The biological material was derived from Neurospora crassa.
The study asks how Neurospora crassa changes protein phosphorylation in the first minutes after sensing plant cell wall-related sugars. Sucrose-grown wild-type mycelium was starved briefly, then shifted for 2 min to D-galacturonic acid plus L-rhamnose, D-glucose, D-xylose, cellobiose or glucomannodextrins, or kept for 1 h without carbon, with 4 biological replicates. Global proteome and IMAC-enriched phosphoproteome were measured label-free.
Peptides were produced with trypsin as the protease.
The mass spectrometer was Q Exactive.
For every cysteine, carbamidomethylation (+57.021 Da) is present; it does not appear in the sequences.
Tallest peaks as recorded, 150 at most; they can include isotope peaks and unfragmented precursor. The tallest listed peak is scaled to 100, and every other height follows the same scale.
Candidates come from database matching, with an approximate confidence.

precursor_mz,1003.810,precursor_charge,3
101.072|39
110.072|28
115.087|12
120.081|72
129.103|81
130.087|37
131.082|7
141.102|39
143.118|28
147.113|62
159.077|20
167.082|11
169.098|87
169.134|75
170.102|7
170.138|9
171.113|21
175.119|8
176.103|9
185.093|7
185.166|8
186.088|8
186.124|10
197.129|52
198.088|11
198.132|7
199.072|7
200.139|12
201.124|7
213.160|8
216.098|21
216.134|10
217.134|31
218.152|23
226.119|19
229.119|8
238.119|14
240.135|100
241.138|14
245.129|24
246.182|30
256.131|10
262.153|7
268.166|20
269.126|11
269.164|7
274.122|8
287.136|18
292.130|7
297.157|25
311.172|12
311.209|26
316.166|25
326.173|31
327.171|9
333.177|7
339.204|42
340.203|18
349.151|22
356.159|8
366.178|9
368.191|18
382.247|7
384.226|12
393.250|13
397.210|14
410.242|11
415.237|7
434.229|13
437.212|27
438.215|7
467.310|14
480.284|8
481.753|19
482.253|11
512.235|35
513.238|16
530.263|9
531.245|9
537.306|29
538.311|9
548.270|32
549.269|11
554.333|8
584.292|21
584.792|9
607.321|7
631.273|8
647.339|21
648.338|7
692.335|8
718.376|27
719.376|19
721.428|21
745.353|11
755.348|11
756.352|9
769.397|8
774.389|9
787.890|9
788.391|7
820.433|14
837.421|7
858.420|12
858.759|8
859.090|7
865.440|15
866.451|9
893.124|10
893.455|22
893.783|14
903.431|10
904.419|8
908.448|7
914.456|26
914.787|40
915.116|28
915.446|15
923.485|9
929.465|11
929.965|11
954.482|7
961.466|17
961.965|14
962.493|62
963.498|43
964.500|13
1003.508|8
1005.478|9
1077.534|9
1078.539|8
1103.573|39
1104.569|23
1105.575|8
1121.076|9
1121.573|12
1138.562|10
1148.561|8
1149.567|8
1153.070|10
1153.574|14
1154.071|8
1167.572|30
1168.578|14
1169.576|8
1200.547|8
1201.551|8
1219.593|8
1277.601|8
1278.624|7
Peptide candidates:
  VAPAAGAS(ph)PSAKPQYTQHPM(ox)SDAIGSFVK, 0.98
Molecular formula: C129H202N35O44PS
Explained intensity: 44%
Backbone bonds with an ion: 14 of 28
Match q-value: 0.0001
Protein: Endoplasmic reticulum protein (NCU06968, Q7SAI1)
Residues: 147-175
Taxon: Neurospora crassa
Matched peaks:
147.113: y1
246.182: y2
393.250: y3
197.129: y3²⁺
480.284: y4
537.306: y5
721.428: y7
923.485: y9
1167.572: y11
584.292: y11²⁺
961.466: y17²⁺
1153.070: y21²⁺
171.113: b2
268.166: b3
339.204: b4
410.242: b5
129.103: y1-H2O
130.087: y1-NH3
1103.573: y11-CH4SO
904.419: y16-NH3²⁺
929.465: y17-CH4SO²⁺
1121.076: y21-CH4SO²⁺
607.321: b8-H3PO4
143.118: a2
311.209: a4
382.247: a5
238.119: int. PSA-H2O
240.135: int. APA
256.131: int. PSA
274.122: int. GSF-H2O
292.130: int. GSF
297.157: int. PAAG
311.172: int. APAA
368.191: int. PAAGA
384.226: int. PSAK
631.273: int. PM(ox)SDAI
755.348: int. PQYTQH
101.072: Imm-Q
110.072: Imm-H
120.081: Imm-F
241.138: int. APA+i
538.311: y5+i
584.792: y11²⁺+i
756.352: int. PQYTQH+i
929.965: y17-CH4SO²⁺+i
961.965: y17²⁺+i
1104.569: y11-CH4SO+i
1105.575: y11-CH4SO+2i
1121.573: y21-CH4SO²⁺+i
1153.574: y21²⁺+i
1154.071: y21²⁺+2i
1168.578: y11+i
1169.576: y11+2i